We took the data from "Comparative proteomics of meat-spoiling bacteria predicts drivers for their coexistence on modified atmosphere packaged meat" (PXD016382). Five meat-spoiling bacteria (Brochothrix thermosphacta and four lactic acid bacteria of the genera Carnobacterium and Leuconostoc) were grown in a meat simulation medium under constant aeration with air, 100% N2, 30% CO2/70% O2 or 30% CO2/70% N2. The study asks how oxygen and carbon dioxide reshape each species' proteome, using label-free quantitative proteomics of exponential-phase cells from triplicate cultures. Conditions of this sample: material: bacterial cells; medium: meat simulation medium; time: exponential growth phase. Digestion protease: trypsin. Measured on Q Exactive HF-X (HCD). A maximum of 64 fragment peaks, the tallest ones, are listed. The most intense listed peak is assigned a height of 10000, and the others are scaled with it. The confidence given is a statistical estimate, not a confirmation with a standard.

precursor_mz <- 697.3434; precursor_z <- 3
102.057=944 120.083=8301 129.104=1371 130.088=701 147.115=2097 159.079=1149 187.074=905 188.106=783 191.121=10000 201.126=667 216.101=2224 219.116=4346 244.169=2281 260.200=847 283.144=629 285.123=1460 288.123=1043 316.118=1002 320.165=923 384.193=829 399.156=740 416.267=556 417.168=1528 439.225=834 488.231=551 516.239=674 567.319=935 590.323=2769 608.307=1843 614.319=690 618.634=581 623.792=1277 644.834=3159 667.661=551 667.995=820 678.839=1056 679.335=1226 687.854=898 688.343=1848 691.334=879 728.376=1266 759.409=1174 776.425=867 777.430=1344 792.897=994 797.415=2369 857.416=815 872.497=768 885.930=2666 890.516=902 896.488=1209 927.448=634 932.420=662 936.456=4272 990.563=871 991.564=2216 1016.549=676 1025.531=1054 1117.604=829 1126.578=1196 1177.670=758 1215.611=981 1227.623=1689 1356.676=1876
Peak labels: y1 +K (147.115), y3 +YE (439.225), y4 +K (567.319), y6 +TE (797.415), y7 +V (896.488), y8 +E (1025.531), y9 +T (1126.578), y10 +T (1227.623), y10^2 (614.319), y11 +E (1356.676), y11^2 (678.839), y12^2 +V (728.376), y13^2 +E (792.897), y14^2 +E (857.416), y15^2 +G (885.930), y16^2 +T (936.456), b2 +AF (219.116), b3 +T (320.165), y1-18 (129.104), y1-17 (130.088), y5-17 (679.335), y16-18^2 (927.448), a2 (191.121), parent-18^3 (691.334), TG internal (159.079), GE internal (187.074), VT internal (201.126), TGE internal (288.123), GEE internal (316.118), TGEE internal (417.168), imm. E (102.057), imm. F (120.083)
Candidates, best first:
  AFTGEEVETTEVTEKYEK - 0.99
Monoisotopic mass: 2088.9739 Da | Precursor mass error: +16.5 ppm | Explained intensity: 62% | Bond coverage: 14 of 17 | Source protein: Signal recognition particle receptor FtsY (ftsY, A0A4R9CH62) | Taxon: Carnobacterium divergens | Residues the ladder does not order: A1-F2, T13-E14, Y16-E17